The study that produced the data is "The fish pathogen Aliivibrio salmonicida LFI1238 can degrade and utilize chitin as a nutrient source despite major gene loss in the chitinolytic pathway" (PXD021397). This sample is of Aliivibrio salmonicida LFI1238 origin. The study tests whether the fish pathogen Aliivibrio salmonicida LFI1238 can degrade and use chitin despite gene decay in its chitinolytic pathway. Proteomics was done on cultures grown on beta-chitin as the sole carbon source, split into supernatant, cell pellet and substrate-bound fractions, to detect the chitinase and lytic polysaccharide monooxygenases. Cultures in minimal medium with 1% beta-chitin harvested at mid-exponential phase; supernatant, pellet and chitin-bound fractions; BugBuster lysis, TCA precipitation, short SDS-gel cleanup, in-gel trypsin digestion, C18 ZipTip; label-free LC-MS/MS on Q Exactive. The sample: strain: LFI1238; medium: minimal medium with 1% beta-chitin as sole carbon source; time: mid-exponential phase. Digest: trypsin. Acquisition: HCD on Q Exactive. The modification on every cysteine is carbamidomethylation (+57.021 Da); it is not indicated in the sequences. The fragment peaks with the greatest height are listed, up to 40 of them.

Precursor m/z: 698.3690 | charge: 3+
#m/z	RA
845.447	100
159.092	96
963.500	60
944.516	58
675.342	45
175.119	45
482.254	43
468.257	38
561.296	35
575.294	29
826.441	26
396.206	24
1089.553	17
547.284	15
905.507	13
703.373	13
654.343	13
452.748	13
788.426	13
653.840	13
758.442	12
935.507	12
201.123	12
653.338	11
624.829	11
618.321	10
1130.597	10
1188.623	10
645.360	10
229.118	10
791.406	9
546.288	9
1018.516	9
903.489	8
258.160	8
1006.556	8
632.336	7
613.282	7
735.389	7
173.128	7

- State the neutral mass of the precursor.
  Take the m/z, subtract 1.00728, multiply what remains by 3, and you get 2092.085 Da.

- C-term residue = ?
  R, arginine.

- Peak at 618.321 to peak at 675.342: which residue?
  Peak-to-peak difference 57.021; matches glycine (G), residue mass 57.021.

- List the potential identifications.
  LDLDRVNHWVGLGAGLSDR (0.99)

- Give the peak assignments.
  845.447	y9+
159.092	Imm-W
963.500	b8+
944.516	y10+
675.342	y7+
175.119	y1+
482.254	b8++
575.294	b9++
826.441	b7+
547.284	y5+
788.426	y8+
653.840	b11++ isotope
935.507	a8+
201.123	a2+
653.338	b11++
624.829	b10++
618.321	y6+
1130.597	y11+
229.118	b2+
Looks chimeric with: KPELDAHLVADSIASQLER [z=3] - y5+ 632.336, b6+ 654.343, y6+ 703.373, b7+ 791.406, y8+ 903.489, y9+ 1018.516, y10+ 1089.553, y11+ 1188.623